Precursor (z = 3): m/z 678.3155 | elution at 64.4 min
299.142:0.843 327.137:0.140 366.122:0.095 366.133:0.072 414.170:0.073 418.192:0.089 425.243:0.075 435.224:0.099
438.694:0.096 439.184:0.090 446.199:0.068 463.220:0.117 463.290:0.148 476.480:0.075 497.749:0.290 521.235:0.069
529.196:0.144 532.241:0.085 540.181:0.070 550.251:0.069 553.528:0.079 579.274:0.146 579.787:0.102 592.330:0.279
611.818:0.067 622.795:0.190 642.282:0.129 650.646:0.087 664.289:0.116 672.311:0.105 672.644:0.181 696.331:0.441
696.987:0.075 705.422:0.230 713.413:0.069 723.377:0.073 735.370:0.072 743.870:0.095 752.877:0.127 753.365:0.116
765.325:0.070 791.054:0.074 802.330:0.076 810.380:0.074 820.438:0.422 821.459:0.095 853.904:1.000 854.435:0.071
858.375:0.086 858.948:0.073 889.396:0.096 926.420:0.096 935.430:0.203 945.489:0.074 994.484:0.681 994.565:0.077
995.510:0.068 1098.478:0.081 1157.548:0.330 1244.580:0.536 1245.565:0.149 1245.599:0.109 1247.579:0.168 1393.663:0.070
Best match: YYSDLFSYC[Propionamide]DIESTKK 0.99
Modifications: propionamide on C9 | Precursor error: +5.5 ppm | Explained intensity: 70% | Bonds covered: 12 of 15 | Protein: RalBP1-associated Eps domain-containing protein 1 (REPS1, Q96D71) | Order taken from the database: S13-K16
Peak annotations: 299.142 is a2, 327.137 is b2, 366.133 is int YSD, 414.170 is b3, 463.220 is int SDLF, 463.290 is y4, 497.749 is y8++, 529.196 is b4, 540.181 is int SYC[Propionamide]D, 579.274 is y9++, 592.330 is y5, 622.795 is y10++, 642.282 is b5, 672.311 is precursor-H2O+++, 672.644 is precursor-NH3+++, 696.331 is y11++, 705.422 is y6, 743.870 is y12-H2O++, 752.877 is y12++, 810.380 is y13++, 820.438 is y7, 853.904 is y14++, 858.375 is b7-H2O, 926.420 is y15-H2O++, 935.430 is y15++, 994.484 is y8, 1157.548 is y9, 1244.580 is y10

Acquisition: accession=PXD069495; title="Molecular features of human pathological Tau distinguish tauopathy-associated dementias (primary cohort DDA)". The analysed material came from Homo sapiens. Sample details: material: cerebral cortex; clinical group: Alzheimer disease; extract: sarkosyl-insoluble fraction. For digestion, trypsin was used. What were the spectra measured on? timsTOF Pro.